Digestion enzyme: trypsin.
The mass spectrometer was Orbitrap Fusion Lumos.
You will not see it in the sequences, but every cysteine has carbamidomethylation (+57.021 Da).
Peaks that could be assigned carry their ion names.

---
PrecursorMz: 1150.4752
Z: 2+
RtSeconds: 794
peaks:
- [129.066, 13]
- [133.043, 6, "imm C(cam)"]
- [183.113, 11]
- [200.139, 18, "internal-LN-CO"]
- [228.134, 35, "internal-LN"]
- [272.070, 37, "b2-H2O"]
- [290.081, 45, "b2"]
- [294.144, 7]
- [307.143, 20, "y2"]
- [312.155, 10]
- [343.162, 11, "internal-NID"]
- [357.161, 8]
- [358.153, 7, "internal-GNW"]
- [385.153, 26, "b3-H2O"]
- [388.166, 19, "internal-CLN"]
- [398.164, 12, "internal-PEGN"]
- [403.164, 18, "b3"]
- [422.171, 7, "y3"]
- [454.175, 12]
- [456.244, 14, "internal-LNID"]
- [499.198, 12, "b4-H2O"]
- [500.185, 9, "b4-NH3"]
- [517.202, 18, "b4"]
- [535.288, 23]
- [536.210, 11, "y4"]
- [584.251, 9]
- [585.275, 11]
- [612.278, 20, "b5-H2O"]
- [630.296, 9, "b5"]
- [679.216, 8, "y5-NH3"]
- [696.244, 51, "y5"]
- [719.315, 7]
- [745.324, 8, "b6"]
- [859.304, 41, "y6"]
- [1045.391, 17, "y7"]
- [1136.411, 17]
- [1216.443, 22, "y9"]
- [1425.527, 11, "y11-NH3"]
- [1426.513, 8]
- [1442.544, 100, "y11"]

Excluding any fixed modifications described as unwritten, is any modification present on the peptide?
No modifications to list.

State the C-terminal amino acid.
Lysine [K].

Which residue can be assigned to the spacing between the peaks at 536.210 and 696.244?
The interval measures 160.034 and matches cysteine (C) with carbamidomethylation, residue mass 160.031.

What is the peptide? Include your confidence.
ECLNIDIPEGNWYCNDCK 0.99

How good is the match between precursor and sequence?
Against the calculated m/z of 1150.4745, the error is +0.6 ppm.